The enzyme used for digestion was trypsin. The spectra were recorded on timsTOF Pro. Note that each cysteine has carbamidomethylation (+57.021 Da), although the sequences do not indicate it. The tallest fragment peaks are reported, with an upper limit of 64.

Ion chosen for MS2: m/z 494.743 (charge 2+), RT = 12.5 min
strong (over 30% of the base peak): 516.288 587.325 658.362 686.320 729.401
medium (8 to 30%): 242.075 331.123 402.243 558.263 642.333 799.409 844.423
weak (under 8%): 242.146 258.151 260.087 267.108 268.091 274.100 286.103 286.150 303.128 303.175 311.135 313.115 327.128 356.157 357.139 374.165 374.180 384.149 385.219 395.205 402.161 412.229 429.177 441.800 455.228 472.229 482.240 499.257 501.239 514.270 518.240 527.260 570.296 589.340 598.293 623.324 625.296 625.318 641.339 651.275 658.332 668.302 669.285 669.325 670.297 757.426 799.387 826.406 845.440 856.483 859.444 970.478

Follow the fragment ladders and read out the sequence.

From precursor m/z 494.743 and charge 2+, the neutral mass comes to 987.471 Da.

With water plus a proton (19.018) as the starting point, the y ladder from the C-terminus reads:
y2 303.175: +284.157 = a gap that fits Q + R (order open)
y3 402.243: +99.068 = V
y4 516.288: +114.045 = N
y5 587.325: +71.037 = A
y6 658.362: +71.037 = A
y7 729.401: +71.039 = A
y8 844.423: +115.022 = D
MH+ minus the last y ion: 144.06 = a gap that fits G + S (order open)

b series from the N-terminal end, starting value H+ (1.007):
b ion 260.087: +259.080 = a gap that fits C(+57.02) + V, or M + Q (order open)
b ion 331.123: +71.036 = A
b ion 402.161: +71.038 = A

Combined: [144.06]DAAANV[284.157]. These steps give only the mass of each gap.

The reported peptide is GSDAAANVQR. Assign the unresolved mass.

The gap of 144.06 is GS, calculated 144.053.
The gap of 284.157 is QR, calculated 284.160.
Peptide mass: 987.473 Da (calculated).

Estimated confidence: confident
Marked peaks: 303.18 y2 +QR; 402.24 y3 +V; 516.29 y4 +N; 587.33 y5 +A; 658.36 y6 +A; 729.40 y7 +A; 844.42 y8 +D; 260.09 b3 +GSD; 331.12 b4 +A; 402.16 b5 +A; 286.15 y2-NH3; 385.22 y3-NH3; 499.26 y4-NH3; 570.30 y5-NH3; 641.34 y6-NH3; 826.41 y8-H2O; 242.08 b3-H2O; 313.12 b4-H2O; 384.15 b5-H2O; 668.30 b8-H2O; 669.29 b8-NH3; 303.13 a4; 374.17 a5